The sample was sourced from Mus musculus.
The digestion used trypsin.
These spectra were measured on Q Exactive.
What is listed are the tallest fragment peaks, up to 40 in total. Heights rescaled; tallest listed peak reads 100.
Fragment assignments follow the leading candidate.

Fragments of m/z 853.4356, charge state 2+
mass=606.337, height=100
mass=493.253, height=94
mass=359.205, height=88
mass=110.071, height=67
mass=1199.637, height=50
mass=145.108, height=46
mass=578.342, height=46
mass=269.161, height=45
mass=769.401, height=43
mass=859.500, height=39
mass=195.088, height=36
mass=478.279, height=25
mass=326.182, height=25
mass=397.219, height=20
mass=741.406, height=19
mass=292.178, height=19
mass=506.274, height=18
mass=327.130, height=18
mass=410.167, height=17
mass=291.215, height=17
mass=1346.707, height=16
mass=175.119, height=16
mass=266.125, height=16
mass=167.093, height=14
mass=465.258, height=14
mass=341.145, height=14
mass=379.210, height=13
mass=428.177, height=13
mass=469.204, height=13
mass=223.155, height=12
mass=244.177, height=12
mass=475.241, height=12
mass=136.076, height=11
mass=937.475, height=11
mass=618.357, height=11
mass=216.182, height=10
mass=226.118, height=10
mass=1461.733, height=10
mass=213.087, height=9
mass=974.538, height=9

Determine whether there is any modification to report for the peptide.
Yes, record an iTRAQ 4-plex tag on the N-terminus.

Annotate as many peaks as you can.
269.161 y2, 326.182 y3, 397.219 y4, 937.475 y9, 292.178 b1, 379.210 b2, 493.253 b3, 606.337 b4, 769.401 b5, 475.241 b3-H2O, 465.258 a3, 578.342 a4, 741.406 a5, 167.093 internal GH-CO, 195.088 internal GH, 213.087 internal PD, 266.125 internal AGH, 327.130 internal PDN, 428.177 internal PDNT, 110.071 immonium H, 136.076 immonium Y, 145.108 whole tag

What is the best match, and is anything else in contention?
[+144.1021]-FSNLYPDNTLAGHI
Conf.: confident